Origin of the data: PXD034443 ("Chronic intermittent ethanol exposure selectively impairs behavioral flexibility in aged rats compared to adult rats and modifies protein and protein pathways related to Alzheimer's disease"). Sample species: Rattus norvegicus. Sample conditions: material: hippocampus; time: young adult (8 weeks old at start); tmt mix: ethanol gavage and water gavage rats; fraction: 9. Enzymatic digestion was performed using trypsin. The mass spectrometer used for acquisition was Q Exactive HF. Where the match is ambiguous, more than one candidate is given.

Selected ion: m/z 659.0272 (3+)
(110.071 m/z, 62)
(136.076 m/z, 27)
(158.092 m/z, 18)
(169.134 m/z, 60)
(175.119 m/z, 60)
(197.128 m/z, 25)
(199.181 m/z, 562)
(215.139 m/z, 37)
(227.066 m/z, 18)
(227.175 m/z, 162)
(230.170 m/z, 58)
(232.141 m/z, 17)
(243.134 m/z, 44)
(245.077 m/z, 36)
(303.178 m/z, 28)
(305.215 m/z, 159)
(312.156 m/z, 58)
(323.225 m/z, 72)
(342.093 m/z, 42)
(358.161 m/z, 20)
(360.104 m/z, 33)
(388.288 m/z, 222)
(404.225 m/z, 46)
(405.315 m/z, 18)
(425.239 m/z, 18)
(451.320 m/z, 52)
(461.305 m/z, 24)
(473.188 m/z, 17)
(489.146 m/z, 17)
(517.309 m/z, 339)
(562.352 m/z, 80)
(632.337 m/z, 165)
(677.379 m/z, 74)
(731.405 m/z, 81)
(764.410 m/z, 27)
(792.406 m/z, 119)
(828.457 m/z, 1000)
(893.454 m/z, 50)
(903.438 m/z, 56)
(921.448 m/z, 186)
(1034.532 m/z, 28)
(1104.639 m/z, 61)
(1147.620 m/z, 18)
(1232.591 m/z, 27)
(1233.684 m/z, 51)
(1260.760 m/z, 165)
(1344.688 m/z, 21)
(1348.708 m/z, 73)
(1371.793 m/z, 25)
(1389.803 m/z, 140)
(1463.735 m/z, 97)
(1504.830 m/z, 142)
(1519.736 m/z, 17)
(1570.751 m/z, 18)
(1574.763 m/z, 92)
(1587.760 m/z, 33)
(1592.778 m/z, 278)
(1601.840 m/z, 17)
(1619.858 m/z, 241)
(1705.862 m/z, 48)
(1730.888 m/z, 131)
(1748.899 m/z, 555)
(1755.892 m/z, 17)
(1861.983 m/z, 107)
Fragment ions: y1-NH3 158.09; internal PV-CO 169.13; y1 175.12; internal PV 197.13; a2 199.18; internal LT 215.14; internal ED-H2O 227.07; b2 227.18; y2 232.14; internal IE 243.13; internal ED 245.08; y3 303.18; whole tag 305.22; internal PVD 312.16; internal EDD-H2O 342.09; internal IED 358.16; internal EDD 360.10; y4 404.23; internal PVDL 425.24; internal IEDD 473.19; internal EDDE 489.15; y5 517.31; internal EK[+304.2071] 562.35; y6 632.34; internal DEK[+304.2071] 677.38; y7 731.41; internal DDEK[+304.2071] 792.41; y8 828.46; b7 1147.62; y9 1260.76; y10-H2O 1371.79; y10 1389.80; y11 1504.83; y12-H2O 1601.84; y12 1619.86; y13-H2O 1730.89; y13 1748.90; y14 1861.98
Likeliest peptide: IIEDDEK[+304.2071]PVDLTAGR, probability 99%
PTMs: a TMTpro tag on K7
Monoisotopic mass: 1974.0594 Da
Error: +0.2 ppm
Matched intensity: 74%
Bonds covered: 14 of 14
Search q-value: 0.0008
From protein: Protein piccolo (Pclo, Q9JKS6)
Residues: 2867-2881
Species: Rattus norvegicus
Neutral mass: 1974.060 Da
Order not shown by the fragments: none